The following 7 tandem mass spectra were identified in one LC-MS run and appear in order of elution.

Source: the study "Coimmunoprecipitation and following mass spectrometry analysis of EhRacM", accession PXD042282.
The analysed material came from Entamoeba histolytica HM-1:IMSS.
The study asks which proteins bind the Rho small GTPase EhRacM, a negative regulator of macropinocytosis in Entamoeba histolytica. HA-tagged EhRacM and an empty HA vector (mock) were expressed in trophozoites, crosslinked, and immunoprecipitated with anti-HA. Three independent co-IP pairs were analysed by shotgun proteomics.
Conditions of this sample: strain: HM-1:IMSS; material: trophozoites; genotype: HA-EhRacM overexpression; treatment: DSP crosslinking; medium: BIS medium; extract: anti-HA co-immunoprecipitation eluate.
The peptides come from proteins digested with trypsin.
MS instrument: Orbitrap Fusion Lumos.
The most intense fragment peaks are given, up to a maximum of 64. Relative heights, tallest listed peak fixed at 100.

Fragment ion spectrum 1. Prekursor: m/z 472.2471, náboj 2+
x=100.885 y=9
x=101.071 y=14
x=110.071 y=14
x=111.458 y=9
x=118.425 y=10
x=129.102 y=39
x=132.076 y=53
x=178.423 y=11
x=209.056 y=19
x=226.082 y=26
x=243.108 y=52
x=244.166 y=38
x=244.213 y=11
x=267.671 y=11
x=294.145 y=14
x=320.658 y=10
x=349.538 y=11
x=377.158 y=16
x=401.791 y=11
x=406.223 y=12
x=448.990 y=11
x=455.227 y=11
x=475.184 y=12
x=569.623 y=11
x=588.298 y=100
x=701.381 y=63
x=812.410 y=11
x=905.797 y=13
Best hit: NQITENPK, 0.90
Peak annotations: 101.071 immonium Q, 129.102 y1-18, 226.082 b2-17, 243.108 b2, 244.166 y2, 406.223 y7-18^2+, 588.298 y5, 701.381 y6, 812.410 y7-17

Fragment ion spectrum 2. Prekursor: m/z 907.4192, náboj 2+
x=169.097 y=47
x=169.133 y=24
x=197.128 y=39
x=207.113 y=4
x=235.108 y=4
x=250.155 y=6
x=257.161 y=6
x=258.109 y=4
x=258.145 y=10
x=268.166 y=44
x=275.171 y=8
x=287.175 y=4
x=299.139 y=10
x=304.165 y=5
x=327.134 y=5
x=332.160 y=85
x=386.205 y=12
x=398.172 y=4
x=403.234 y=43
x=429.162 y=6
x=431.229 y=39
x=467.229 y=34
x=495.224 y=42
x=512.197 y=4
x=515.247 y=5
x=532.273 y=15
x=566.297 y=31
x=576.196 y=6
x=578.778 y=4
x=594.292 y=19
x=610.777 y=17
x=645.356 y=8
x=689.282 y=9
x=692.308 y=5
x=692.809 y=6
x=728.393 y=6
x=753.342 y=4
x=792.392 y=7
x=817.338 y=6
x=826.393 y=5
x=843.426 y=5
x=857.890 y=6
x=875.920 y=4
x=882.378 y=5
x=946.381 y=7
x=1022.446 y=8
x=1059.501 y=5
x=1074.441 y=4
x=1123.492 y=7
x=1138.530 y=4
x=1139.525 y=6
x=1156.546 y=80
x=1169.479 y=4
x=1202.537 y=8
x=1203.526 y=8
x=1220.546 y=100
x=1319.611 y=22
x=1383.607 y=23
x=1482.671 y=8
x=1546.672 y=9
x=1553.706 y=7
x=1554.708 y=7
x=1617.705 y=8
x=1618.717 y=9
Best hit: VPAYYPTDDM(ox)IQEQK, 0.99
Peak annotations: 169.097 internal-PA, 169.133 a2, 197.128 b2, 207.113 internal-AY-28, 235.108 internal-AY, 250.155 b3-18, 257.161 y2-18, 258.109 internal-QE, 258.145 y2-17, 268.166 b3, 275.171 y2, 299.139 internal-YY-28, 327.134 internal-YY, 332.160 internal-PAY, 386.205 y3-18, 398.172 internal-AYY, 403.234 a4, 429.162 internal-PTDD, 431.229 b4, 495.224 internal-PAYY, 515.247 y4-17, 532.273 y4, 566.297 a5, 576.196 internal-PTDDM(ox), 578.778 y10-64^2+, 594.292 b5, 610.777 y10^2+, 645.356 y5, 689.282 internal-PTDDM(ox)I, 692.308 y11^2+, 692.809 y11^2+ M+1, 728.393 y6-64, 792.392 b7, 843.426 y7-64, 857.890 y14^2+, 1022.446 b9, 1059.501 y9-64, 1123.492 y9, 1156.546 y10-64, 1169.479 b10, 1202.537 y10-18, 1203.526 y10-17, 1220.546 y10, 1319.611 y11-64, 1383.607 y11, 1482.671 y12-64, 1546.672 y12, 1553.706 y13-64, 1554.708 y13-64 M+1, 1617.705 y13, 1618.717 y13 M+1

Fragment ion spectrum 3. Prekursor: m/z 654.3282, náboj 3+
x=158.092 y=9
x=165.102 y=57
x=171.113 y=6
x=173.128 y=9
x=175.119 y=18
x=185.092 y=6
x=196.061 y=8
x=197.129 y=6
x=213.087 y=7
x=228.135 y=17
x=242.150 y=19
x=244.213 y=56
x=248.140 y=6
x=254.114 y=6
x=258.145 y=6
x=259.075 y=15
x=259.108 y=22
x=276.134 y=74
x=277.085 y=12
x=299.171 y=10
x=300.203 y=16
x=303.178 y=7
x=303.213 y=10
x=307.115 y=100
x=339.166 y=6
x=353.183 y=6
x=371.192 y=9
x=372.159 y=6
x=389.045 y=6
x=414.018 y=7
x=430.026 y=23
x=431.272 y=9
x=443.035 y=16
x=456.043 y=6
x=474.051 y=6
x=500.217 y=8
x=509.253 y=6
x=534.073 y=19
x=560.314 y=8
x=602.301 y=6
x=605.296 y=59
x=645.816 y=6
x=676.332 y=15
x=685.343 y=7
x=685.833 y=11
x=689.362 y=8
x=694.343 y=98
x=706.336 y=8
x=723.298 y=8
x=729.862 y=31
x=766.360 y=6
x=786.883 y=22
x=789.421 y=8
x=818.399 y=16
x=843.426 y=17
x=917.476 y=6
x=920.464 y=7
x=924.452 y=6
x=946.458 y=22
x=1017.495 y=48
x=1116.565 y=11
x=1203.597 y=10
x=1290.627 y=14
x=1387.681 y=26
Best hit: FQINAPSSVAQEEEKQR, 0.99
Peak annotations: 158.092 y1-17, 171.113 internal-VA, 175.119 y1, 185.092 internal-PS, 228.135 internal-IN, 242.150 internal-QI, 248.140 a2, 258.145 internal-EK, 259.108 b2-17, 276.134 b2, 299.171 internal-INA, 303.178 y2, 371.192 internal-PSSV, 431.272 y3, 509.253 y8^2+, 560.314 y4, 602.301 y10^2+, 645.816 y11^2+, 685.343 y12-18^2+, 685.833 y12-17^2+, 689.362 y5, 694.343 y12^2+, 729.862 y13^2+, 786.883 y14^2+, 818.399 y6, 843.426 y15^2+, 946.458 y7, 1017.495 y8, 1116.565 y9, 1203.597 y10, 1290.627 y11, 1387.681 y12

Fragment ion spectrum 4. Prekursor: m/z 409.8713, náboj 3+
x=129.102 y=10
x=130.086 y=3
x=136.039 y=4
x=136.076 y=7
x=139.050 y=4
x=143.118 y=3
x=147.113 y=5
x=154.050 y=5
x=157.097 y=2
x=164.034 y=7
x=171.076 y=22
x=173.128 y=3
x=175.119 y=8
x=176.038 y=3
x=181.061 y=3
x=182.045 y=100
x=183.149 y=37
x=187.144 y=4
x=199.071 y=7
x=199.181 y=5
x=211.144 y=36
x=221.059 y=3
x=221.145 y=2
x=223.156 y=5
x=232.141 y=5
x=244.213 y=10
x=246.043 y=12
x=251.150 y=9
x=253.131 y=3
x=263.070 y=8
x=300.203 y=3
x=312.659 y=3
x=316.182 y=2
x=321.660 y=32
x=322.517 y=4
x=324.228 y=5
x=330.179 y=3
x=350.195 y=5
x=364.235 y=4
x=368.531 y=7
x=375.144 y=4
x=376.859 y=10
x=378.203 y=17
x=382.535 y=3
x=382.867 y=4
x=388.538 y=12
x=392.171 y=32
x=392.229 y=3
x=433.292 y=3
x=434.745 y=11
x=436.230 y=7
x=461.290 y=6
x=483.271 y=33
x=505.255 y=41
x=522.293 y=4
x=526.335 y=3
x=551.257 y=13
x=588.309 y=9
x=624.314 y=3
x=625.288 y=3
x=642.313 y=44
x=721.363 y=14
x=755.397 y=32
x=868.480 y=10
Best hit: DM(ox)PLLHIC(cam)GR, 0.99
Peak annotations: 175.119 y1, 199.071 b2-64, 232.141 y2, 253.131 y4^2+, 263.070 b2, 321.660 y5^2+, 322.517 y8^3+, 324.228 internal-PLL, 364.235 internal-LLH, 375.144 y3-17, 378.203 y6^2+, 388.538 precursor-64^3+, 392.171 y3, 434.745 y7^2+, 461.290 internal-PLLH, 483.271 y8^2+, 505.255 y4, 522.293 b5-64, 625.288 y5-17, 642.313 y5, 755.397 y6, 868.480 y7

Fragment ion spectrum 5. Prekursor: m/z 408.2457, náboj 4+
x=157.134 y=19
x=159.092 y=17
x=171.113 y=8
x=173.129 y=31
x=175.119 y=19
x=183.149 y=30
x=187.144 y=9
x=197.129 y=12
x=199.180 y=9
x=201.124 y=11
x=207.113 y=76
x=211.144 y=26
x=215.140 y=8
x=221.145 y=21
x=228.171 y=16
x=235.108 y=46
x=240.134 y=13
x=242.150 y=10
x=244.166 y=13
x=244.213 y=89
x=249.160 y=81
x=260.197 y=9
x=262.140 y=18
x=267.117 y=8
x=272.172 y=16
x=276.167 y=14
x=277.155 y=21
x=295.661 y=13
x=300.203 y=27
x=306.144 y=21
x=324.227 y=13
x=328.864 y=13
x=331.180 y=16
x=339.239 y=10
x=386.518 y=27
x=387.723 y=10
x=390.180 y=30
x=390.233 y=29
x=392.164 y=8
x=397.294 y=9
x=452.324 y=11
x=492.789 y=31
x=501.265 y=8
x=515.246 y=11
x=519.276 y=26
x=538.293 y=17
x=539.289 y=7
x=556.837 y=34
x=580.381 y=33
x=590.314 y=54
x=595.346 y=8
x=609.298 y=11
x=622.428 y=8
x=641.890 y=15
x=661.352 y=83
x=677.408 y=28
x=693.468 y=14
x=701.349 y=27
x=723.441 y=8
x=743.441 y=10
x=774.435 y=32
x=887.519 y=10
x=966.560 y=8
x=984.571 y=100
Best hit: IYAAVKPLLAAEKDK, 0.99
Peak annotations: 171.113 internal-AV, 183.149 internal-PL-28, 207.113 internal-YA-28, 211.144 internal-PL, 228.171 internal-VK, 235.108 internal-YA, 242.150 internal-AAV, 249.160 a2, 262.140 y2, 277.155 b2, 295.661 y5^2+, 306.144 internal-YAA, 324.227 internal-PLL, 328.864 y9^3+, 331.180 y6^2+, 339.239 internal-KPL, 387.723 y7^2+, 390.233 y3, 452.324 internal-KPLL, 492.789 y9^2+, 501.265 y4-18, 519.276 y4, 556.837 y10^2+, 590.314 y5, 595.346 internal-PLLAAE, 641.890 y12^2+, 661.352 y6, 677.408 y13^2+, 743.441 b7, 774.435 y7, 887.519 y8, 966.560 y9-18, 984.571 y9

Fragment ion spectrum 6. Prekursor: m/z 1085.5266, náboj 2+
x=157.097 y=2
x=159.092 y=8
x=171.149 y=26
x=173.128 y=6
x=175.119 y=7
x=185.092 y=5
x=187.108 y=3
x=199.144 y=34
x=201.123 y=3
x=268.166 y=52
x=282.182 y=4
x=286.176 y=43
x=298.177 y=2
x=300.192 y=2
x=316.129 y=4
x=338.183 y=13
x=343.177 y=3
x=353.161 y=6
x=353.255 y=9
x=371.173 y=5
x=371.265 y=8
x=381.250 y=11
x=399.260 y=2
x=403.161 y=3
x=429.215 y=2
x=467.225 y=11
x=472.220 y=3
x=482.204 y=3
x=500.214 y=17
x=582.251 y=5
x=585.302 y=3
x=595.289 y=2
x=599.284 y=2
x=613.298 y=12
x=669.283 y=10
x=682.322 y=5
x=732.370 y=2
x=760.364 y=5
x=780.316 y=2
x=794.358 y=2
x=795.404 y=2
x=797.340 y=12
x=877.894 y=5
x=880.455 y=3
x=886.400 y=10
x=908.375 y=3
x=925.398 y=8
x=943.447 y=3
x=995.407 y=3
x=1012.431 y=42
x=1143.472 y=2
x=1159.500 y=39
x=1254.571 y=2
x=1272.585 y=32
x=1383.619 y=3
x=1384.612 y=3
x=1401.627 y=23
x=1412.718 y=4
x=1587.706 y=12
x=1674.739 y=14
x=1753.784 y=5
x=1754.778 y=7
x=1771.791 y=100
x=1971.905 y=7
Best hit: VVSLPSWELFSQQSDEYR, 0.99
Peak annotations: 157.097 internal-PS-28, 159.092 immonium W, 171.149 a2, 173.128 internal-SL-28, 175.119 y1, 185.092 internal-PS, 187.108 internal-VS, 199.144 b2, 201.123 internal-SL, 268.166 b3-18, 282.182 internal-VSL-18, 286.176 b3, 298.177 internal-SLP, 300.192 internal-VSL, 316.129 internal-WE, 338.183 y2, 353.161 internal-PSW-18, 371.173 internal-PSW, 371.265 a4, 381.250 b4-18, 399.260 b4, 403.161 internal-SWE, 429.215 internal-WEL, 467.225 y3, 500.214 internal-PSWE, 582.251 y4, 613.298 internal-PSWEL, 669.283 y5, 760.364 internal-PSWELF, 780.316 y6-17, 794.358 y12^2+, 797.340 y6, 877.894 y14-17^2+, 880.455 b8-18, 886.400 y14^2+, 908.375 y7-17, 925.398 y7, 995.407 y8-17, 1012.431 y8, 1159.500 y9, 1254.571 y10-18, 1272.585 y10, 1383.619 y11-18, 1384.612 y11-17, 1401.627 y11, 1587.706 y12, 1674.739 y13, 1753.784 y14-18, 1754.778 y14-17, 1771.791 y14, 1971.905 y16

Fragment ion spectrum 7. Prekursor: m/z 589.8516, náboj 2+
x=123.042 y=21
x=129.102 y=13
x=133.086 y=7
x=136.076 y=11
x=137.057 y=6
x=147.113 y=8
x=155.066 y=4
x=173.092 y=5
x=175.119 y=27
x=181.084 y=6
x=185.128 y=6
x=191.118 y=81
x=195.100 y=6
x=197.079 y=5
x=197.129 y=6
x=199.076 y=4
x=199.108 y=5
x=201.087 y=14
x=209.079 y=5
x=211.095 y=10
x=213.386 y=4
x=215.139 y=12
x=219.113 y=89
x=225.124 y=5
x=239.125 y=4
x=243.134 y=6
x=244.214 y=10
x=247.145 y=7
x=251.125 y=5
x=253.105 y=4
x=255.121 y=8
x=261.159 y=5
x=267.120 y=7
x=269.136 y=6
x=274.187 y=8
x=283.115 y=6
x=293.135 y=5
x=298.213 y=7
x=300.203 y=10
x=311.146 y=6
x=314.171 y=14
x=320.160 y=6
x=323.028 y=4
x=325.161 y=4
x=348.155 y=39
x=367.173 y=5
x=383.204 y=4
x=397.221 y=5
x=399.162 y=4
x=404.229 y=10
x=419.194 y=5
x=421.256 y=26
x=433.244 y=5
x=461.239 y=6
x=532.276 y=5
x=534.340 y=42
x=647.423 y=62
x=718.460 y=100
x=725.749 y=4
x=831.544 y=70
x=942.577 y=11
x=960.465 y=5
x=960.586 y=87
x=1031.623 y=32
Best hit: FAELALLFVR, 0.99
Peak annotations: 173.092 internal-AE-28, 175.119 y1, 185.128 internal-LA, 191.118 a2, 201.087 internal-AE, 215.139 internal-EL-28, 219.113 b2, 225.124 internal-EL-18, 243.134 internal-EL, 247.145 internal-FV, 261.159 internal-LF, 274.187 y2, 298.213 internal-LAL, 314.171 internal-AEL, 320.160 a3, 348.155 b3, 404.229 y3-17, 421.256 y3, 433.244 a4, 461.239 b4, 532.276 b5, 534.340 y4, 647.423 y5, 718.460 y6, 831.544 y7, 942.577 y8-18, 960.586 y8, 1031.623 y9